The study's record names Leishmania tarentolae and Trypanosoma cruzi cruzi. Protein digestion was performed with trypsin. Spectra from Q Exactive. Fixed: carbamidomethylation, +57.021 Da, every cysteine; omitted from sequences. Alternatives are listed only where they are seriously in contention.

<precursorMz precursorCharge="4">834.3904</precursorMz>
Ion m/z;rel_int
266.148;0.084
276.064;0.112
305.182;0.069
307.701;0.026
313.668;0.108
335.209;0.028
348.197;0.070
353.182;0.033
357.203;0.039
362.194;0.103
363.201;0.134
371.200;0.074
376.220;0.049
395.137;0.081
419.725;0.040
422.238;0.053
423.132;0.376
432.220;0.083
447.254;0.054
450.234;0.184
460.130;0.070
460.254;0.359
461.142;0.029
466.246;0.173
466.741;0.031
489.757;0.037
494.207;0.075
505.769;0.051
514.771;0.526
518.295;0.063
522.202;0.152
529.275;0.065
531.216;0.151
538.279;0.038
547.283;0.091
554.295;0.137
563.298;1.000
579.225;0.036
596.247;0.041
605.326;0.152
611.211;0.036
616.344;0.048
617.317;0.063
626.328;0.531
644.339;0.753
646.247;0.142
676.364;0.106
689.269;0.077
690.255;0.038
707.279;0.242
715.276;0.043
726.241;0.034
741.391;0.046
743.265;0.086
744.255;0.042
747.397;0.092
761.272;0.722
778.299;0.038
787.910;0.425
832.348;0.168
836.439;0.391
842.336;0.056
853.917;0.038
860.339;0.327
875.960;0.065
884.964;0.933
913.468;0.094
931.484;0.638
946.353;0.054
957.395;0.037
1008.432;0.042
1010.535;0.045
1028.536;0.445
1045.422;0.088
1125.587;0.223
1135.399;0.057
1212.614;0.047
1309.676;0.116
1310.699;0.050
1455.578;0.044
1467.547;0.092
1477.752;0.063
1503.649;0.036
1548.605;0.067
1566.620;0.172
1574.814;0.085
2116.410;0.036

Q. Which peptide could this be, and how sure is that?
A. CDFVGQPGFNDDDVPPPPAPSPPPSAASAAASAK
Certainty: 99%

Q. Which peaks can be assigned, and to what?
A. y13++ 563.298; y20++ 884.964; y11 931.484; y12++ 514.771; y12 1028.536; y18++ 787.910; y19++ 836.439; b3 423.132; int. PPPPA 460.254; b6 707.279; y13 1125.587; int. PPAPS 450.234; y11++ 466.246; b14 1566.620; y7 605.326; b4 522.202; int. PGFND 531.216; int. PGFNDD 646.247; y13-H2O++ 554.295; int. PPPA 363.201; y15 1309.676; b2 276.064; y8 676.364; y11-H2O 913.468; b13 1467.547; y9 747.397; int. PPPAPS 547.283; y18 1574.814; int. PPA 266.148; a3 395.137; b6-H2O 689.269; a4 494.207; int. NDDD 460.130; y3 305.182; b14-H2O 1548.605; y20-H2O++ 875.960; y6 518.295; y17 1477.752; y5 447.254; y12-H2O++ 505.769; y4 376.220; y14 1212.614; y12-H2O 1010.535; b9 1008.432; b6-NH3 690.255; b5 579.225; int. PAPS 353.182